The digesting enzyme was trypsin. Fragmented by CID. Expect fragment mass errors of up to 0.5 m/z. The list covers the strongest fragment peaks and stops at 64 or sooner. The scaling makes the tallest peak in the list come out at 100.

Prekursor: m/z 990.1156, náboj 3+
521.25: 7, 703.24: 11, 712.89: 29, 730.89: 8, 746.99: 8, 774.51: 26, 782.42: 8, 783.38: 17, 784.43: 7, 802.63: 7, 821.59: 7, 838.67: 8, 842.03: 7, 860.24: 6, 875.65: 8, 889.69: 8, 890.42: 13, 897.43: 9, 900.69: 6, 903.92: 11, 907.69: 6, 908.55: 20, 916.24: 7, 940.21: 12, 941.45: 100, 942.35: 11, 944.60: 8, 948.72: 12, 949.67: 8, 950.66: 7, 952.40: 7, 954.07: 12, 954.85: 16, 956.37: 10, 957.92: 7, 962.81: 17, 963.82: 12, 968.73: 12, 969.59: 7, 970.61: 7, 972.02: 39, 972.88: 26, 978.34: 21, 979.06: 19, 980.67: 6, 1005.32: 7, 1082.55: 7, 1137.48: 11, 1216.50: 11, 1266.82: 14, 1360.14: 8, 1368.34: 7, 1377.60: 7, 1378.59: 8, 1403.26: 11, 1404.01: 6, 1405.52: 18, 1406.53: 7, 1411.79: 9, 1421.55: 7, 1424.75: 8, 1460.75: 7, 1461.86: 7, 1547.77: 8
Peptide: QM[Oxidation]EANQSGETSLESPLLEQDMLTDASK (uncertain); or QMEANQSGETSLESPLLEQDM[Oxidation]LTDASK (outside chance)
These differ only in where the modification sits.
Interpreted peaks (best match):
| m/z | ion |
|---|---|
| 521.25 | y5 |
| 1137.48 | y10 |
| 1460.75 | y13 |
| 730.89 | y13(2+) |
| 1547.77 | y14 |
| 774.51 | y14(2+) |
| 1082.55 | y20(2+) |
| 1421.55 | b13 |
| 1368.34 | b25(2+) |
| 972.02 | b18-H2O(2+) |
| 1411.79 | b26(2+) or y26-H2O(2+) |
| 1461.86 | y13 iso1 |